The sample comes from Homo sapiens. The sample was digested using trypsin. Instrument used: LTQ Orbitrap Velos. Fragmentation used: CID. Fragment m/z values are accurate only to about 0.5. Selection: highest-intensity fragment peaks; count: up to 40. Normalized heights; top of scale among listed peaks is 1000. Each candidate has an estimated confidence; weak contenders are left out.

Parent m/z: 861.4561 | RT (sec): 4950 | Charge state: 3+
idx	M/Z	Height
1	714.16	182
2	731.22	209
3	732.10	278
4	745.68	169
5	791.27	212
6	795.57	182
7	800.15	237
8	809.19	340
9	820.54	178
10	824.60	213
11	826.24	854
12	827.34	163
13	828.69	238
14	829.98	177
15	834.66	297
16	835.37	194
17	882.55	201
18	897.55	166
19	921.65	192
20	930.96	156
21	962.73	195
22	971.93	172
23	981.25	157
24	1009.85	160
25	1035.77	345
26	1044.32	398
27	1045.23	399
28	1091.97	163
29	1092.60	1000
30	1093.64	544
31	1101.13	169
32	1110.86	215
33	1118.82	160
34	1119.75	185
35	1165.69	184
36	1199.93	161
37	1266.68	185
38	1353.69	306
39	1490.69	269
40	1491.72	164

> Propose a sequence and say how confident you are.
ALC[Carbamidomethyl]AEADR[Label:13C(6)15N(4)]LQQSHPLSATQIQVK[Label:13C(6)15N(2)] - very strong

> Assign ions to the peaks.
731.22 → b7
795.57 → y7
800.15 → y21+++
834.66 → y15-H2O++
882.55 → y8
897.55 → b8
1035.77 → b19-H2O++
1044.32 → b19++
1092.60 → y10
1093.64 → y10 isotope
1101.13 → b20++
1119.75 → y20++
1199.93 → y21++
1266.68 → b11
1353.69 → b12
1490.69 → b13
1491.72 → b13 isotope

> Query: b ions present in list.
b7, b8, b11, b12, b13, b19 and b20.

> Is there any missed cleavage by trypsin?
Missed sites: 0.